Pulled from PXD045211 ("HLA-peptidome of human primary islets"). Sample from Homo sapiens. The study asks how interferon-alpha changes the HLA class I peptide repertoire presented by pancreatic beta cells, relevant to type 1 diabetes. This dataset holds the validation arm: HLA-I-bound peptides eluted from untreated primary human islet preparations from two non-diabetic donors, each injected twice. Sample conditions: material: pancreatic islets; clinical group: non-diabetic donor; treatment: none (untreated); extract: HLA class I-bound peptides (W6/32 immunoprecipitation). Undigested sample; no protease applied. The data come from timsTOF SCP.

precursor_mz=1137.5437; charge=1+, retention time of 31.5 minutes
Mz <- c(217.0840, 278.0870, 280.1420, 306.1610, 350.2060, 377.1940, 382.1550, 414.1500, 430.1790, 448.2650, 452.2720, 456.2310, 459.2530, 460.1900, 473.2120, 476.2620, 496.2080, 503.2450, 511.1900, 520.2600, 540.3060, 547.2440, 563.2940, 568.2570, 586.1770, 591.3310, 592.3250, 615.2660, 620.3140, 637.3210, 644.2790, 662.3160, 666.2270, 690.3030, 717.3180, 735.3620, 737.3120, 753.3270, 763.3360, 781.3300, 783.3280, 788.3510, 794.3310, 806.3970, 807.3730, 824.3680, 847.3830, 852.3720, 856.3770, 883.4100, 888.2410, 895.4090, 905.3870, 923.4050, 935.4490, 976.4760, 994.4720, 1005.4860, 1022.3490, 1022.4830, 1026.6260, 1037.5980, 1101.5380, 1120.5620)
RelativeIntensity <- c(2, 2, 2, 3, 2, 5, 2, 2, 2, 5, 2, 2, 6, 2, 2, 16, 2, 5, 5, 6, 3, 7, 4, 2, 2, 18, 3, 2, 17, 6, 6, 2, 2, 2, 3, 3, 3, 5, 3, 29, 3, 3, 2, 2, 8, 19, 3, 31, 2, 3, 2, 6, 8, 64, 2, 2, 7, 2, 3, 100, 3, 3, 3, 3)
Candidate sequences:
* SEWGSPHAAVP [0.99]
Mods: none
Share of listed intensity explained: 68%
Bond coverage: 9 of 10
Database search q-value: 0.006
Order not fixed by the main ion series: S1-E2
Peak labels: 217.0840 -> b2; 280.1420 -> internal HAA; 306.1610 -> internal PHA; 377.1940 -> internal PHAA; 460.1900 -> b4; 476.2620 -> internal PHAAV; 591.3310 -> y6; 592.3250 -> y6 isotope; 644.2790 -> b6; 735.3620 -> y8; 763.3360 -> b7-H2O; 781.3300 -> b7; 824.3680 -> a8; 852.3720 -> b8; 895.4090 -> a9; 905.3870 -> b9-H2O; 923.4050 -> b9; 994.4720 -> a10; 1022.4830 -> b10